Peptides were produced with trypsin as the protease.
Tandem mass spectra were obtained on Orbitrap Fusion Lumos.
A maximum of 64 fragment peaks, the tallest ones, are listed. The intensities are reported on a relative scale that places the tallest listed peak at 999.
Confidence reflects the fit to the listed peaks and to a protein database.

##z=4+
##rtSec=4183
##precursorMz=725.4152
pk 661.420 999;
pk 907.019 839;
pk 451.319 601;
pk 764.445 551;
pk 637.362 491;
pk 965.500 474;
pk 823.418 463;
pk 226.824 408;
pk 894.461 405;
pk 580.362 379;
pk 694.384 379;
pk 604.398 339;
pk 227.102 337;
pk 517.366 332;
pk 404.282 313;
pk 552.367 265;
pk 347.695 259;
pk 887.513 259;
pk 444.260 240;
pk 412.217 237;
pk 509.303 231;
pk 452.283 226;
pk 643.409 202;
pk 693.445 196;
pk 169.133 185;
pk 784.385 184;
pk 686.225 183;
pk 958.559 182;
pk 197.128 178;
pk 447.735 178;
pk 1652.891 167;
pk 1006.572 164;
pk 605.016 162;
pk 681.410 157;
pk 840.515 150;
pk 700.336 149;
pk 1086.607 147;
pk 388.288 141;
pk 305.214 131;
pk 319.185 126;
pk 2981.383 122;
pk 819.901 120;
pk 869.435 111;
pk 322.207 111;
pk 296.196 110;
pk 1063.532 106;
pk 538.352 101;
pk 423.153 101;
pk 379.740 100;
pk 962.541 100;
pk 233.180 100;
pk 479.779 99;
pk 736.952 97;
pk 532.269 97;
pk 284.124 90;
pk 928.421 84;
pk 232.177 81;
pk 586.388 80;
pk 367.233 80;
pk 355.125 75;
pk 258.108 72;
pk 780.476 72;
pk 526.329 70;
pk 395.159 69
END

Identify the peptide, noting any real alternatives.
[+304.2071]-VLSGPQ[+0.9840]AQPAGDK[+304.2071]AEFIEK[+304.2071] (high, 99%)

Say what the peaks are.
284.12 = int(GPQ[+0.9840]), 305.21 = whole tag, 404.28 = b1, 451.32 = y1, 517.37 = b2, 580.36 = y2, 586.39 = b3-H2O, 604.40 = b3, 605.02 = y11^3, 643.41 = b4-H2O, 661.42 = b4, 693.45 = y3, 736.95 = y7^2, 840.52 = y4, 887.51 = b6, 907.02 = y11^2, 958.56 = b7, 962.54 = y12-NH3^2, 1006.57 = y13^2, 1086.61 = b8

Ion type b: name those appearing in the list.
b1, b2, b3, b4, b6, b7 and b8.

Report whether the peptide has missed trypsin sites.
The sequence shows 1: after K13.